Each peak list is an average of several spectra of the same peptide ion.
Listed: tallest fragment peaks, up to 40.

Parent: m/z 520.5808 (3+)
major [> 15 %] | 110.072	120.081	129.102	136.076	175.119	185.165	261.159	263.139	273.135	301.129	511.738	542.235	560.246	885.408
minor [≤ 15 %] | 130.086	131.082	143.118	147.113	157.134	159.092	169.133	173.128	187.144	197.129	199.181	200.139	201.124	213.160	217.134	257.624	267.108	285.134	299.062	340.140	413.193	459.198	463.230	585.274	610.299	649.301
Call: HYTGTPVEHFQPF
ID confidence: 0.99
Runners-up: none close
PTMs: none | Chemical formula: C74H98N18O20 | Calculated mass: 1558.7205 Da | Matched intensity: 71% | Order not fixed by the main ion series: H1-Y2, T3-G4, P6-E8, P12-F13
Ion assignments: 263.139 (y2) | 301.129 (b2) | 459.198 (b4) | 560.246 (b5) | 885.408 (b8) | 511.738 (b9(2+)) | 585.274 (b10(2+)) | 649.301 (b11(2+)) | 542.235 (b5-H2O) | 273.135 (a2) | 169.133 (int PV-CO) | 197.129 (int PV) | 267.108 (int EH) | 285.134 (int HF) | 413.193 (int HFQ) | 463.230 (int PVEH) | 610.299 (int PVEHF) | 110.072 (imm H) | 120.081 (imm F) | 136.076 (imm Y)

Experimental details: The specimen is from Escherichia coli. Fragmented using HCD.